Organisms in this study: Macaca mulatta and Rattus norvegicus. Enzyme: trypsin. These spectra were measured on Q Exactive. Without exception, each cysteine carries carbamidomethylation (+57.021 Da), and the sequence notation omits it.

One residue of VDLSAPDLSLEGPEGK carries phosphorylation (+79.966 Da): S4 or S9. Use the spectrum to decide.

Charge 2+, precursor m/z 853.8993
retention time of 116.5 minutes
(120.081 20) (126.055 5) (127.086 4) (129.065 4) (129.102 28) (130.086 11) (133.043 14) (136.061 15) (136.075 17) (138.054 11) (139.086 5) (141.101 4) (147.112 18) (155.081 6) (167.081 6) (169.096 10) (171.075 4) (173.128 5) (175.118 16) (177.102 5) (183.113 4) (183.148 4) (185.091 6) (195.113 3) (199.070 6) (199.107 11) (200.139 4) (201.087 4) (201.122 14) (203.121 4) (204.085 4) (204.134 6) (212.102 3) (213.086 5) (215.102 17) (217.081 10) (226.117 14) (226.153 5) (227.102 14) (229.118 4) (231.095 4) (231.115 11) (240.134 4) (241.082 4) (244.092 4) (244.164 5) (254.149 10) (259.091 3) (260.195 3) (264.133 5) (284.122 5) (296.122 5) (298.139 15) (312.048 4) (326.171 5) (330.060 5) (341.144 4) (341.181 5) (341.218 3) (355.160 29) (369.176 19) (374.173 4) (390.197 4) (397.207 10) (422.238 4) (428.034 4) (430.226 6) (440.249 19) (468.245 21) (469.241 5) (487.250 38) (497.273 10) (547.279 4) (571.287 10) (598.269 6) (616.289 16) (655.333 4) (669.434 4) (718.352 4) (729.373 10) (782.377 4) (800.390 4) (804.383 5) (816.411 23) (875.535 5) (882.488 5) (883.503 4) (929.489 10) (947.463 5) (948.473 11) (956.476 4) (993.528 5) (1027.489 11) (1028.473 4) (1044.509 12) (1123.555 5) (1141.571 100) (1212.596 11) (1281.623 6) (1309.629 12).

For y8 at 816.411, y10 at 1044.509 and y11 at 1141.571, S4 gives a match and placement on S9 gives none. The modification lies on S4, hence VDLS(+79.97)APDLSLEGPEGK.

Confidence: 99%
Fragment assignments: y11 1141.571 | y5 487.250 | y1-H2O 129.102 | y8 816.411 | b5-H3PO4 468.245 | y1 147.112 | b2 215.102 | y6 616.289 | y10 1044.509 | y12 1212.596 | y1-NH3 130.086 | y10-NH3 1027.489 | b4-H3PO4 397.207 | y9 929.489 | y7 729.373 | y11++ 571.287 | y2 204.134 | y13-H3PO4 1281.623 | y4 430.226 | y6-H2O 598.269 | int. APD 284.122 | b10-H3PO4 993.528 | int. PDL 326.171 | y5-H2O 469.241 | y11-H2O 1123.555 | int. GPEG 341.144